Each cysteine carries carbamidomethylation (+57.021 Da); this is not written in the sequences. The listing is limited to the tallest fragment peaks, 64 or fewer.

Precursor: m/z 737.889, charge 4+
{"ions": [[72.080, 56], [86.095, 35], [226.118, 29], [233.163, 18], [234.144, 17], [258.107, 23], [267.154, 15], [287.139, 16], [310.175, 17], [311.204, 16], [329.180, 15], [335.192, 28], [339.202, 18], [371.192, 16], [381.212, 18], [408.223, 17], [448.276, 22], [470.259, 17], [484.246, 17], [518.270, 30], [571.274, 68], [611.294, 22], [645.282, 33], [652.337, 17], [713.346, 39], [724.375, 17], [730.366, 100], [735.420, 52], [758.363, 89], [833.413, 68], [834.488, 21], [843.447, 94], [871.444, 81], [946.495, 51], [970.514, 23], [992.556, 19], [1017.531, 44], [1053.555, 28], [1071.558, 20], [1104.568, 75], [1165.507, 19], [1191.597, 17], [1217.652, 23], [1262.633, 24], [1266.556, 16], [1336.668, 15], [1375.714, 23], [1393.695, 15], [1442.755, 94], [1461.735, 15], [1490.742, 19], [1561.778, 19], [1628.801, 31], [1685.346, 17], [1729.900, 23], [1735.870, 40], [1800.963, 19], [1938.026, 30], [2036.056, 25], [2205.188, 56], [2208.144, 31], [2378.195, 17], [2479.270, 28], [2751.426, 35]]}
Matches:
- VADALTTAVAHLDDLPGALSALSDLHAYK (highly likely, 90%)
Modified residues: none; Elemental formula: C131H210N34O43; Calculated monoisotopic mass: 2947.5291 Da; Bonds covered: 12 of 28; Measured neutral mass: 2947.527 Da
Peak identities:
- 72.080: imm. V
- 86.095: imm. L/I
- 226.118: int(PGA)
- 258.107: int(ADA)
- 310.175: y2
- 329.180: int(GALS)
- 339.202: int(LPGA)
- 371.192: int(ADAL)
- 381.212: y3
- 470.259: b5
- 518.270: y4
- 833.413: y7
- 946.495: y8
- 1017.531: y9
- 1104.568: y10
- 1217.652: y11
- 1393.695: b14
- 1442.755: y14
- 2036.056: y19
- 2479.270: y24

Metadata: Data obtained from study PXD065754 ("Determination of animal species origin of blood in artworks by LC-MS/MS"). The sample: extract: tryptic peptide digest. The protease here was trypsin. The spectra were recorded on timsTOF HT.